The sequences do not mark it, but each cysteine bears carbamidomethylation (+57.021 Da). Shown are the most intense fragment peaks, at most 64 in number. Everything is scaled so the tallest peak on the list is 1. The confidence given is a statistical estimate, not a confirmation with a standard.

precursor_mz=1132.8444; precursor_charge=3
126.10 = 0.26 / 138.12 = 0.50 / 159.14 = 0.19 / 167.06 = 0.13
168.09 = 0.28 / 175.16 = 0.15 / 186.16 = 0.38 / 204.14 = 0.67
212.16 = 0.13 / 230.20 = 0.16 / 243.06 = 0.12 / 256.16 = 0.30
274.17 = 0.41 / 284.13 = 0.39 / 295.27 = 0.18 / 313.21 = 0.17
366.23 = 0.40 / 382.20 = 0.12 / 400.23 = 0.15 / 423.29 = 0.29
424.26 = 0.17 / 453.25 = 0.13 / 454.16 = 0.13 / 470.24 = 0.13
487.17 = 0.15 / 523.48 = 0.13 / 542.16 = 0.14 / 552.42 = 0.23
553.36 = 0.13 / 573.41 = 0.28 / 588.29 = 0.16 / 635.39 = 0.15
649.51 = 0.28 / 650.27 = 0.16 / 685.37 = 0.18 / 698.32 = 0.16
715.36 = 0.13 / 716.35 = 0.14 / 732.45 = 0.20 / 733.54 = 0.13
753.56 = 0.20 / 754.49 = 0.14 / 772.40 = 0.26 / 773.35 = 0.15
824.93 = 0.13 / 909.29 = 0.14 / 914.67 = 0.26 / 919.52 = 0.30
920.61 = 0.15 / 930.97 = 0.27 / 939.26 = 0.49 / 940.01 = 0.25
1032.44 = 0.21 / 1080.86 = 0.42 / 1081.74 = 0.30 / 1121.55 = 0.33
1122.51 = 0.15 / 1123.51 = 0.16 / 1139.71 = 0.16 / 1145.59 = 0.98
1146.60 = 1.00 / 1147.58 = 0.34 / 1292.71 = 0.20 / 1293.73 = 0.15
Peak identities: 175.16 (y1 +R) | 423.29 (y3 +FT) | 212.16 (y3^2) | 685.37 (y5 +FD) | 772.40 (y6 +S) | 919.52 (y7 +F) | 1145.59 (y9 +PE) | 573.41 (y9^2) | 1292.71 (y10 +F) | 939.26 (y16^2) | 1032.44 (y17^2 +W) | 1080.86 (y18^2 +P) | 487.17 (b5) | 588.29 (b6 +T) | 716.35 (b7 +Q) | 470.24 (b5-17) | 698.32 (b7-18) | 1139.71 (b12-98) | 159.14 (W immonium) | 773.35 (y6 13C) | 920.61 (y7 13C) | 1293.73 (y10 13C)
Leading candidate: SVTQATQTS[+79.9663]PGVPWPSQSANFPEFSFDFTR - more likely than not, 80%; alternatively SVTQATQT[+79.9663]SPGVPWPSQSANFPEFSFDFTR - less likely, 15%
Localization is not certain.
Protein: Bridge-like lipid transfer protein family member 3B (BLTP3B, A0JNW5); Position in protein: 1394-1423; Organism: Homo sapiens; Measured neutral mass: 3395.511 Da

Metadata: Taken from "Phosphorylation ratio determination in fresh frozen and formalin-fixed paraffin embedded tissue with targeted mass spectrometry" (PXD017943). In terms of species, the sample is from Homo sapiens. The sample: material: fresh frozen brain tissue; clinical group: normal brain. Note that the instrument was Orbitrap Fusion Lumos. Low-resolution MS/MS; allow 0.5 m/z on fragment masses.